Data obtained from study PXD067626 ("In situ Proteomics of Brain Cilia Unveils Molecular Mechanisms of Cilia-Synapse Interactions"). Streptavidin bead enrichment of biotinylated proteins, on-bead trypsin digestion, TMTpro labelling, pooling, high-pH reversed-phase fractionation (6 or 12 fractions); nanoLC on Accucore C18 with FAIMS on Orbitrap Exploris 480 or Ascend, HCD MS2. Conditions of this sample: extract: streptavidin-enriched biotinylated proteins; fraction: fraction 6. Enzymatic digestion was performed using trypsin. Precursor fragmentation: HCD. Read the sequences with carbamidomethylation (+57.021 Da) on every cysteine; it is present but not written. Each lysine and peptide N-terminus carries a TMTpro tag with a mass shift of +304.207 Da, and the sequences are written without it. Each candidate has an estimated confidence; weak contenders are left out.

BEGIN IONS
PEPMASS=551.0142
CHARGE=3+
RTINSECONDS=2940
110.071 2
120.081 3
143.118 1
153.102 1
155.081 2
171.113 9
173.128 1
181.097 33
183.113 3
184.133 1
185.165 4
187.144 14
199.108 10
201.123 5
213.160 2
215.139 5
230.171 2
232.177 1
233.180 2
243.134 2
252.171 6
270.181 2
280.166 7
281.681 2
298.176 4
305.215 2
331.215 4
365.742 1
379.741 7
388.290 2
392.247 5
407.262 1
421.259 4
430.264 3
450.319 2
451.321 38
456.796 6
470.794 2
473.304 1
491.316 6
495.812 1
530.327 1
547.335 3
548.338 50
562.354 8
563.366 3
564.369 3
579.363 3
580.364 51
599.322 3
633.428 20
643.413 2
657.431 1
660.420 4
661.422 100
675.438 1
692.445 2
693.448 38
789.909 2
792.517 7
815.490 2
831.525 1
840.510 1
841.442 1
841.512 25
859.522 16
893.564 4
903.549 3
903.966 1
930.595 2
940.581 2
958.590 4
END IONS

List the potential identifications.
1. SVGLPTVLEK (99%)

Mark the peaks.
143.118 → int(GL-CO)
171.113 → int(GL)
173.128 → int(TV-CO)
181.097 → int(PT-H2O)
183.113 → int(TV-H2O)
185.165 → int(VL-CO)
199.108 → int(PT)
201.123 → int(TV)
213.160 → int(VL)
215.139 → int(LE-CO)
243.134 → int(LE)
270.181 → int(VGL)
280.166 → int(PTV-H2O)
281.681 → y(2)-H2O++
298.176 → int(PTV)
305.215 → tag ion
392.247 → b(1)+
451.321 → y(1)+
473.304 → b(2)-H2O+
491.316 → b(2)+
495.812 → y(6)++
530.327 → b(3)-H2O+
548.338 → b(3)+
562.354 → y(2)-H2O+
580.364 → y(2)+
633.428 → a(4)+
643.413 → b(4)-H2O+
661.422 → b(4)+
675.438 → y(3)-H2O+
693.448 → y(3)+
792.517 → y(4)+
831.525 → a(6)+
841.512 → b(6)-H2O+
859.522 → b(6)+
893.564 → y(5)+
930.595 → a(7)+
940.581 → b(7)-H2O+
958.590 → b(7)+

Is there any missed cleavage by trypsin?
None.

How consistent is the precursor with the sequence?
Against the calculated m/z of 551.0144, the error is -0.3 ppm.

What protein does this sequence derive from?
Peroxisomal bifunctional enzyme (Ehhadh, Q9DBM2), residues 664 to 673.

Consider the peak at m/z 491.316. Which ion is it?
The peak at m/z 491.316 is b(2)+: the first 2 residues (SV), charge 1+.